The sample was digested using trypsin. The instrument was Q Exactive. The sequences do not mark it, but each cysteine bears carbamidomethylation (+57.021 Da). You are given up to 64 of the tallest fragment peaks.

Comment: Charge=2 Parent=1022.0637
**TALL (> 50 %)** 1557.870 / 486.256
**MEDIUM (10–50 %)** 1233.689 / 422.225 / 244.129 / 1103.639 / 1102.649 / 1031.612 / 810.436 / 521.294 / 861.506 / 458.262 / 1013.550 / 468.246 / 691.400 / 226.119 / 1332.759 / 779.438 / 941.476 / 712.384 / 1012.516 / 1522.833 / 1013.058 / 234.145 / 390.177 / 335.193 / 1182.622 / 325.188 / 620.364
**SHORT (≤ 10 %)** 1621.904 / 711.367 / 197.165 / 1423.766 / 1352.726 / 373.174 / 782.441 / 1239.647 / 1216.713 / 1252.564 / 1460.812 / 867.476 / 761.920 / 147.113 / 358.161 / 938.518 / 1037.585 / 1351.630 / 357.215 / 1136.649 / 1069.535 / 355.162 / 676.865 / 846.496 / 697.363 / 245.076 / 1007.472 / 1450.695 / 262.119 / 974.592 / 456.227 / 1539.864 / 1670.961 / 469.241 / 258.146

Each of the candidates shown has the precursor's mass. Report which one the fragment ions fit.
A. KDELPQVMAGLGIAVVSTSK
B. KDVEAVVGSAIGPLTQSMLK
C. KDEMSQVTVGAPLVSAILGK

Pick A, KDELPQVMAGLGIAVVSTSK. b and y ion matches: 34 for A, 2 for B and 5 for C.

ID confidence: 0.99
Annotation:
147.113  y1
226.119  b2-18
234.145  y2
244.129  b2
245.076  int. DE
325.188  int. PQV
335.193  y3
355.162  b3-18
357.215  int. AVVS
358.161  int. DEL
373.174  b3
422.225  y4
456.227  int. PQVM
458.262  a4
468.246  b4-18
486.256  b4
521.294  y5
620.364  y6
676.865  b13^2+
691.400  y7
711.367  b6
712.384  b14^2+
761.920  b15^2+
779.438  y16^2+
782.441  a7
810.436  b7
861.506  y9
941.476  b8
974.592  y10
1012.516  b9
1013.058  prec-18^2+
1013.550  prec-17^2+
1031.612  y11
1069.535  b10
1102.649  y12
1103.639  y12 isotope
1182.622  b11
1233.689  y13
1239.647  b12
1332.759  y14
1352.726  b13
1423.766  b14
1460.812  y15
1522.833  b15
1539.864  y16-18
1557.870  y16
1621.904  b16
1670.961  y17